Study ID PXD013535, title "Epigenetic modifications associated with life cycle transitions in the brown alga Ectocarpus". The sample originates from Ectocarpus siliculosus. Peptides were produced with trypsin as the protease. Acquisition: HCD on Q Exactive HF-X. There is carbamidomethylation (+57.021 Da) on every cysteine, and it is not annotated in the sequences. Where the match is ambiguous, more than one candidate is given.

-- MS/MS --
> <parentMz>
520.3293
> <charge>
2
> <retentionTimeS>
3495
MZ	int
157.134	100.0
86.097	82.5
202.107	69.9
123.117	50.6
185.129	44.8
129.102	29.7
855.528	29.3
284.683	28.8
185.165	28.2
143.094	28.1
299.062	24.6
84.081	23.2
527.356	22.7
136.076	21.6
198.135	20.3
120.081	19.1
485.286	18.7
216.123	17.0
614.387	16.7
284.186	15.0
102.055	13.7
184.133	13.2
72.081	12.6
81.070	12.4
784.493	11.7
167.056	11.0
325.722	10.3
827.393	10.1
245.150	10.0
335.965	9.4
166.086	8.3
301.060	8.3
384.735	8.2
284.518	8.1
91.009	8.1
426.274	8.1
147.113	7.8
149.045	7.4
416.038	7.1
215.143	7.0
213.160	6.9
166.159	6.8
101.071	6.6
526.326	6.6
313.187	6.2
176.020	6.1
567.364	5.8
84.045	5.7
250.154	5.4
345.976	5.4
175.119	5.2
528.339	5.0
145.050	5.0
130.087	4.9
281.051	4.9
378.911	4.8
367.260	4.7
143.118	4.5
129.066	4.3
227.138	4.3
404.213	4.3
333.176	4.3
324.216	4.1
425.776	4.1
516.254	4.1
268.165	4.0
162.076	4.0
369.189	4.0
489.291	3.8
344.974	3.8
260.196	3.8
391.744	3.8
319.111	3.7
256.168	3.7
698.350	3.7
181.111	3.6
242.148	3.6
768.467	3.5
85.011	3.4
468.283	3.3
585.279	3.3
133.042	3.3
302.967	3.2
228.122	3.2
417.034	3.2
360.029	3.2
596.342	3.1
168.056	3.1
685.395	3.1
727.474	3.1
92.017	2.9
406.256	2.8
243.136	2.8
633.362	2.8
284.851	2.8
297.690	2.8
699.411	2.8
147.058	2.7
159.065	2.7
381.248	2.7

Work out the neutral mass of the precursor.
First m/z − 1.00728, then × 2: 1038.644 Da.

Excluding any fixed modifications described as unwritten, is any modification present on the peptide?
Nope.

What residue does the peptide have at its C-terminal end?
K = lysine.

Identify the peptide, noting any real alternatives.
1. AIAGISPGLIK, probability 99%

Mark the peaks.
* 84.081 = imm. K-NH3
* 86.097 = imm. L/I
* 129.102 = y1-H2O+
* 130.087 = y1-NH3+
* 147.113 = y1+
* 157.134 = a2+
* 185.129 = b2+
* 242.148 = int. IAG
* 256.168 = b3+
* 260.196 = y2+
* 268.165 = int. PGL
* 313.187 = b4+
* 381.248 = int. PGLI
* 426.274 = b5+
* 527.356 = y5+
* 614.387 = y6+
* 727.474 = y7+
* 784.493 = y8+
* 855.528 = y9+
Another precursor seems to contribute: VIEFFAGEK/2 at m/z 520.28, with b2+ 213.160, y3+ 333.176, y4+ 404.213, y6+ 698.350, y7+ 827.393